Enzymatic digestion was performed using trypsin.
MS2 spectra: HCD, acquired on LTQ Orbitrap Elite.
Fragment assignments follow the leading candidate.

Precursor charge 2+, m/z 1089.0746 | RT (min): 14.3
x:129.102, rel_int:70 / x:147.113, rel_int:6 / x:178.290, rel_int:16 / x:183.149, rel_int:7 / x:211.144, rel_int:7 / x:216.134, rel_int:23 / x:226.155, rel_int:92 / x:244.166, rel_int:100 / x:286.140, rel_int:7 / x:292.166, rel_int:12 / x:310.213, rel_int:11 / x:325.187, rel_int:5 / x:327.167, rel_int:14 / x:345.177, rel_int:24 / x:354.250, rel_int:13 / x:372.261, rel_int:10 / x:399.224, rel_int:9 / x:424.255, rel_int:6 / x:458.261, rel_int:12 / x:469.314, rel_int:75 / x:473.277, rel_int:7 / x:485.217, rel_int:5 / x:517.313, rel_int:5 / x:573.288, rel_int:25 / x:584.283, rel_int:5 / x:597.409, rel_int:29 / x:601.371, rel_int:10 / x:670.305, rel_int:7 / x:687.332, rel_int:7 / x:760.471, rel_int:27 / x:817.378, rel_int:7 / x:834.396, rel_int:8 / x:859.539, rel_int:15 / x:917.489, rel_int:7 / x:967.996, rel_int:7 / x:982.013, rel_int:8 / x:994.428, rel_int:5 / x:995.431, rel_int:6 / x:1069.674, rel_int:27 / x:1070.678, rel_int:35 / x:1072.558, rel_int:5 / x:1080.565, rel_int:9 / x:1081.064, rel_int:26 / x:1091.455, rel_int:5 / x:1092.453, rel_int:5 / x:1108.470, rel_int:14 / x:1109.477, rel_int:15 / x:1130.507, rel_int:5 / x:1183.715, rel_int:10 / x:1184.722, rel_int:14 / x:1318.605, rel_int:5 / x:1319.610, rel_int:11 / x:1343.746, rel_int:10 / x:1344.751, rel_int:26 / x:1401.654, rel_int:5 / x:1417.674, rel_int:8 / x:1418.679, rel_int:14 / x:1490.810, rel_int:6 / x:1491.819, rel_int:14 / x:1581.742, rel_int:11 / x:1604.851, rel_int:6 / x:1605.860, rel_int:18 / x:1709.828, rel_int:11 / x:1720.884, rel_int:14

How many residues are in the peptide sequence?
Peptide length = 18 residues.

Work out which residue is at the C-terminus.
Lysine, K.

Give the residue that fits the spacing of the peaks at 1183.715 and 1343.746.
Delta = 160.031; match: cysteine (C) with carbamidomethylation (residue mass 160.031).

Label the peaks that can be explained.
y1 +K at 147.113, y2 +P at 244.166, y3 +K at 372.261, y4 +P at 469.314, y5 +K at 597.409, y6 +Y at 760.471, y7 +V at 859.539, y9 +PI at 1069.674, y10 +N at 1183.715, y11 +C[+57.0215] at 1343.746, y12 +F at 1490.810, y13 +N at 1604.851, b2 +SK at 216.134, b3 +E at 345.177, b4 +L at 458.261, b5 +D at 573.288, b6 +N at 687.332, b7 +F at 834.396, b8 +C[+57.0215] at 994.428, b9 +N at 1108.470, b11 +PI at 1318.605, b12 +V at 1417.674, y1-H2O at 129.102, y2-H2O at 226.155, y3-H2O at 354.250, b3-H2O at 327.167, b6-NH3 at 670.305, b7-NH3 at 817.378, b9-NH3 at 1091.455, precursor-NH3++ at 1080.565, internal-PI-CO at 183.149, internal-PI at 211.144, internal-YK at 292.166, internal-PIV at 310.213, internal-NPI at 325.187, internal-NPIV at 424.255, internal-PIVY at 473.277, internal-C[+57.0215]NPI at 485.217, internal-YKPK at 517.313, internal-PIVYK at 601.371, b8 isotope at 995.431, y9 isotope at 1070.678, b9-NH3 isotope at 1092.453, b9 isotope at 1109.477, y10 isotope at 1184.722

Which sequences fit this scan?
1. SKELDNFC[+57.0215]NPIVYKPKPK (confidence 99%)

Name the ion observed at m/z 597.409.
The ion y5 accounts for m/z 597.409: the last 5 residues (KPKPK), charge 1+.

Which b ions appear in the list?
b2, b3, b4, b5, b6, b7, b8, b9, b11 and b12.

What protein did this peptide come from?
Heat shock 70 kDa protein 4L (Hspa4l, P48722), residues 775 to 792.